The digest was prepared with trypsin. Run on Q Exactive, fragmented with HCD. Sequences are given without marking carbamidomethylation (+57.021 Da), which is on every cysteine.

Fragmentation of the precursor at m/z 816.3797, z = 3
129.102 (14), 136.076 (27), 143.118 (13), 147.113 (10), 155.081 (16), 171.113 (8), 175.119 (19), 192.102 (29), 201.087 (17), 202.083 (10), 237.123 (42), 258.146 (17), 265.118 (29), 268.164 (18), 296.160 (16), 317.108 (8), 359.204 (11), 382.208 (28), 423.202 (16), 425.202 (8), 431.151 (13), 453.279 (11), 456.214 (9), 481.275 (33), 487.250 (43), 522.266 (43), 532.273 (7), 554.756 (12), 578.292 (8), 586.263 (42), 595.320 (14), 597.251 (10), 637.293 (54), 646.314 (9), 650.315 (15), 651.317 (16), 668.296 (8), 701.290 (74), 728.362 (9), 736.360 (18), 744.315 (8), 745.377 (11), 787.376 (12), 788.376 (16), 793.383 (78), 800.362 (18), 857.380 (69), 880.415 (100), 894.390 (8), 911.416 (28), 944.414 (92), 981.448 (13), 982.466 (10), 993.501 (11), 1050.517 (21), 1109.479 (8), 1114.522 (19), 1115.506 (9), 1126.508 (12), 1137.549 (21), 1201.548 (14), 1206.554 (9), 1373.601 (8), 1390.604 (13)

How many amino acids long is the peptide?
23 residues long.

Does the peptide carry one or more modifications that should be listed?
Yes: oxidation on M22.

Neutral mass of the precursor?
2446.117 Da [(m/z − 1.00728) × 3].

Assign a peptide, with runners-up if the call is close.
YTPGLNVNSNDASGLSGVDYTM(+15.99)R
ID confidence: confident, 99%

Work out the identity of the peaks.
136.076 -> imm. Y; 175.119 -> y1; 237.123 -> a2; 258.146 -> internal SGL; 265.118 -> b2; 268.164 -> internal PGL; 317.108 -> internal SND; 359.204 -> y3-CH4SO; 382.208 -> internal PGLN; 423.202 -> y3; 431.151 -> internal NSND; 481.275 -> internal PGLNV; 522.266 -> y4-CH4SO; 532.273 -> b5; 586.263 -> y4; 595.320 -> internal PGLNVN; 637.293 -> y5-CH4SO; 646.314 -> b6; 701.290 -> y5; 728.362 -> b7-NH3; 736.360 -> y6-CH4SO; 745.377 -> b7; 793.383 -> y7-CH4SO; 800.362 -> y6; 857.380 -> y7; 880.415 -> y8-CH4SO; 944.414 -> y8; 993.501 -> y9-CH4SO; 1050.517 -> y10-CH4SO; 1114.522 -> y10; 1137.549 -> y11-CH4SO; 1201.548 -> y11; 1373.601 -> b14-NH3; 1390.604 -> b14

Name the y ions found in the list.
y1, y3, y4, y5, y6, y7, y8, y10 and y11.

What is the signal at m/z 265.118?
The ion b2 accounts for m/z 265.118: the first 2 residues (YT), charge 1+.